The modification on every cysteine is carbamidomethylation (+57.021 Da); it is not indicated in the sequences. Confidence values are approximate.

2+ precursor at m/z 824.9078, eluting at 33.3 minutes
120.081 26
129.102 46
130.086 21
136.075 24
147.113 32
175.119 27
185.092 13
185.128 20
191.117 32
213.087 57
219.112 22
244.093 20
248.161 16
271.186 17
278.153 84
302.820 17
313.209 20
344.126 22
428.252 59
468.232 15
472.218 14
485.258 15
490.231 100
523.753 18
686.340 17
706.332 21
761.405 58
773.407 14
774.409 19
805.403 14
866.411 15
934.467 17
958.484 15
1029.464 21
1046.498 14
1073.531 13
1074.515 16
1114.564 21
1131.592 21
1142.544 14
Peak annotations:
mz,ion
147.113,y1 +K
278.153,y2 +M
490.231,y4 +PD
934.467,y8
313.209,b2 +RR
485.258,b4 +GD
1046.498,b9
523.753,b9^2
686.340,b12^2 +LPD
129.102,y1-H2O
130.086,y1-NH3
472.218,y4-H2O
468.232,b4-NH3
866.411,b8-NH3
1029.464,b9-NH3
185.092,int PD-CO
213.087,int PD
344.126,int PDM
136.075,Y immonium
Rank 1: RRGDTEPAYLPDMK (0.99)
PTMs: none | Chemical formula: C70H113N21O23S | Theoretical neutral mass: 1647.8039 Da | Error: -1.7 ppm | Share of listed intensity explained: 54% | Backbone bonds with an ion: 7 of 13 | From protein: Cell division topological specificity factor (minE, B4EVV5) | Protein positions: 30-43 | Organism: Proteus mirabilis | Observed mass: 1647.801 Da | Stretches of unproven order: G3-D4, T5-E6, P7-Y9, P11-D12

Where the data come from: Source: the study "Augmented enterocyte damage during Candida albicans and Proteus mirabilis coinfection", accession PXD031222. The study covers Candida albicans and Proteus mirabilis HI4320. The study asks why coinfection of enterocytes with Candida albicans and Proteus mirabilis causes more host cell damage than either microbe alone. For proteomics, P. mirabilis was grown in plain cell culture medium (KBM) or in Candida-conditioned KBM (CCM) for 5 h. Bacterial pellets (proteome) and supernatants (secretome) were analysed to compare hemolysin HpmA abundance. Pellets were bead-beaten in SDS lysis buffer; supernatants were concentrated on C4 SPE. Proteins were reduced, alkylated, acetone-precipitated and digested with trypsin/LysC. Nano-LC on a 50 cm C18 column, positive ESI, Q Exactive HF data-dependent Top15 HCD, label-free. Recorded for this sample: strain: HI4320; medium: KBM cell culture medium; treatment: none (unconditioned medium); time: 5 h. Proteins were cut into peptides with trypsin. The peptides were measured on Q Exactive HF.